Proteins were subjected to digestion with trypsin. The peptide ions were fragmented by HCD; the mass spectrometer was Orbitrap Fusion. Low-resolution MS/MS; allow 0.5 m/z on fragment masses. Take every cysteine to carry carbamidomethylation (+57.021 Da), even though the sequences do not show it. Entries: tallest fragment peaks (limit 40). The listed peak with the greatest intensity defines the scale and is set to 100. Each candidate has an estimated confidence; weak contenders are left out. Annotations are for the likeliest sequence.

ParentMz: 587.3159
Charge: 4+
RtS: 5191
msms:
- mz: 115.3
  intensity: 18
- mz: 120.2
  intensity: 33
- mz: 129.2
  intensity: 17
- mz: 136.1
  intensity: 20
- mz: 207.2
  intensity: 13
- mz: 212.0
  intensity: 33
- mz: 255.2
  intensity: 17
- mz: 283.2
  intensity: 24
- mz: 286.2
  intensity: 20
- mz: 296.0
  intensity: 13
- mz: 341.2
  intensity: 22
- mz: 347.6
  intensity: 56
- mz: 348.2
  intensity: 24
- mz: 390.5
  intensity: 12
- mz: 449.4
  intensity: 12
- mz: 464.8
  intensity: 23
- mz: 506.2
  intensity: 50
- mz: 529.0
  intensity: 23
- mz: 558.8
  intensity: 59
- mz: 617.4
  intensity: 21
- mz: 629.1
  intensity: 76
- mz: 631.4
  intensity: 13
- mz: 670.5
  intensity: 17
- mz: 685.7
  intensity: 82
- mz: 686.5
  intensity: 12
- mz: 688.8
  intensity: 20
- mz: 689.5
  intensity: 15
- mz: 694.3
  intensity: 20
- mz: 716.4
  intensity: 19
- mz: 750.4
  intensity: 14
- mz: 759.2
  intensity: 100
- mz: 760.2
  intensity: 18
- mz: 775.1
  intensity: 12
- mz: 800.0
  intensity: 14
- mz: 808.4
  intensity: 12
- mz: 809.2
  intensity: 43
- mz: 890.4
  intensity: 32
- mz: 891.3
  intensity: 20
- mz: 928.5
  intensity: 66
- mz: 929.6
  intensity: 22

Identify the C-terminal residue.
R, arginine.

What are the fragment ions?
694.3 y(5)
928.5 y(7) +PH
464.8 y(7)^2
529.0 y(8)^2 +K
629.1 y(10)^2 +SI
685.7 y(11)^2 +L
759.2 y(12)^2 +F
808.4 y(13)^2 +V
890.4 y(14)^2 +Y
631.4 y(15)^3 +L
688.8 y(17)^3 +GD
212.0 b(3) +GGP
283.2 b(4) +A
286.2 y(2)-17
255.2 a(4)
120.2 imm(F)
136.1 imm(Y)
929.6 y(7) iso1

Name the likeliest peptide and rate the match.
  GGPAGDLYVFLSIKPHPFFQR (0.99)